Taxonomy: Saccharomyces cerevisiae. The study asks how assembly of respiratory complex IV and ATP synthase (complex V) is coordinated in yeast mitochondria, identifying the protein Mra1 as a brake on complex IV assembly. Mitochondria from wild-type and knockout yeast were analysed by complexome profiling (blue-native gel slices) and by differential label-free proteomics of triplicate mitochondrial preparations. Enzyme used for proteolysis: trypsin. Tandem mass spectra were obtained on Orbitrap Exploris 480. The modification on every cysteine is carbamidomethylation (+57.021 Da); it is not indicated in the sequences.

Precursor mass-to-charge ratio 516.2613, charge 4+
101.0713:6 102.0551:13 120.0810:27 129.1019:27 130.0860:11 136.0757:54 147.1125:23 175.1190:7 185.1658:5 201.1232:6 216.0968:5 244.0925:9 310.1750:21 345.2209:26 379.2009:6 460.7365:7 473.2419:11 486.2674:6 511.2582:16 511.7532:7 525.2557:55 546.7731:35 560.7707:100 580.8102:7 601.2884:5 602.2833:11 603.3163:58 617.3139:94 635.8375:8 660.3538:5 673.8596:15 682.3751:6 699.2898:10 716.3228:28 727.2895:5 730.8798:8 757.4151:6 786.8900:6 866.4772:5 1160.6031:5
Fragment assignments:
  147.1125 y1 +K
  310.1750 y2 +Y
  473.2419 y3 +Y
  602.2833 y4 +E
  716.3228 y5 +N
  486.2674 b4
  601.2884 b5 +D
  379.2009 b6++ +R
  460.7365 b7++ +Y
  525.2557 b8++ +E
  560.7707 b9++ +A
  617.3139 b10++ +L
  673.8596 b11++ +L
  730.8798 b12++ +N
  129.1019 y1-H2O
  130.0860 y1-NH3
  699.2898 y5-NH3
  786.8900 b13-NH3++
  511.7532 p-H2O++++
  216.0968 internal NE-CO
  244.0925 internal NE
  102.0551 imm(E)
  136.0757 imm(Y)
Sequence: TLRDDRYEALLNEYYK (confidence 99%)
Precursor error: -0.3 ppm | Intensity explained: 69% | Bond coverage: 12 of 15 | Protein's organism: Saccharomyces cerevisiae | Residues whose order the peaks leave open: T1-D4